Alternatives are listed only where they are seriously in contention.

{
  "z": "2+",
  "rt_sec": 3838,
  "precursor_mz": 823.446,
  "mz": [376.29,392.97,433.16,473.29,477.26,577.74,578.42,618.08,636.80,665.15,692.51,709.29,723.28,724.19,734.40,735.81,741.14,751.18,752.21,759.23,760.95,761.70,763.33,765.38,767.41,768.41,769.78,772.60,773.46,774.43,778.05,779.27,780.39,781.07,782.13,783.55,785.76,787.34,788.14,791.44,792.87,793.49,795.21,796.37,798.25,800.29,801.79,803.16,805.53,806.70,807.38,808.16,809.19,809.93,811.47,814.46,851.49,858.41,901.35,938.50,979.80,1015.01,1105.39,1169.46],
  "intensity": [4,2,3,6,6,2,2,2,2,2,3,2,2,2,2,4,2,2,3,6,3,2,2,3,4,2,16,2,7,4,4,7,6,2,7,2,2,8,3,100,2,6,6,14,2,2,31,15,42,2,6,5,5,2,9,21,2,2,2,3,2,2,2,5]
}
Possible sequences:
  (tmt)-YSSIVM(ox)QDTK(tmt) (about even)
Measured neutral mass: 1644.877 Da
Peak labels:
y1: 376.29
y2: 477.26
b5: 779.27
prec-H2O^2: 814.46
b8: 1169.46

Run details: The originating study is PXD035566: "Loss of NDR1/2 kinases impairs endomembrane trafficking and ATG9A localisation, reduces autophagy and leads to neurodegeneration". Source species: Mus musculus. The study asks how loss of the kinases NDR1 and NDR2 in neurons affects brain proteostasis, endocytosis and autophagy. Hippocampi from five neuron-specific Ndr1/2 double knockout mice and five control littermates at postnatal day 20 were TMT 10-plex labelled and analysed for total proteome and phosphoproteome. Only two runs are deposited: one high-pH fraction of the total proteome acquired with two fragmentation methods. Experimental condition: strain: C57BL/6J background; material: hippocampus; time: postnatal day 20; extract: total proteome (phospho-enrichment flow-through), high-pH reversed-phase fraction; tmt mix: 5 control and 5 Ndr1/2 double knockout hippocampi; fraction: high-pH fraction 4. The digesting enzyme was trypsin. For these measurements the instrument was Orbitrap Eclipse and fragmentation was done by CID. Fragment m/z values are accurate only to about 0.5.